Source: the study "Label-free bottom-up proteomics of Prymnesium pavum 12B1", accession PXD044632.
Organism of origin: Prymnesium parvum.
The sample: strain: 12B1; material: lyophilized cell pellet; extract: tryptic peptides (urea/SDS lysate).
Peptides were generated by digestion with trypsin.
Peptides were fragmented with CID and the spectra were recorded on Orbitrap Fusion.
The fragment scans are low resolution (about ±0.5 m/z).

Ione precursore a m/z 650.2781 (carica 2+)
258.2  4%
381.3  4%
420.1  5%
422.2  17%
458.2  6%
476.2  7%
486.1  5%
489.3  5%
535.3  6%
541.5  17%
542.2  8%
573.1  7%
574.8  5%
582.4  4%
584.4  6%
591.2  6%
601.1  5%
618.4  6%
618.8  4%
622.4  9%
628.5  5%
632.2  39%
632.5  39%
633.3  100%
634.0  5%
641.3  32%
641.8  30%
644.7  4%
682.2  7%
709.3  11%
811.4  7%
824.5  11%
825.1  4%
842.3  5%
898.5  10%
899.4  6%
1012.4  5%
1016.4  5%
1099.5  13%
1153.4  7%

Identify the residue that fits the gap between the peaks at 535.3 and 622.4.
The observed gap, 87.1, agrees with the residue mass of serine (S), 87.0.

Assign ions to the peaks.
258.2,y2-NH3
422.2,y3
458.2,b4-H2O
476.2,b4
535.3,y4
542.2,y9^2+
573.1,b5-H2O
591.2,b5
622.4,y5
641.3,precursor-H2O^2+
709.3,y6
824.5,y7
1153.4,b10

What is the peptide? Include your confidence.
1. ESMQDSSLM[Oxidation]QK: 99%

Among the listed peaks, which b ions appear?
b4, b5 and b10.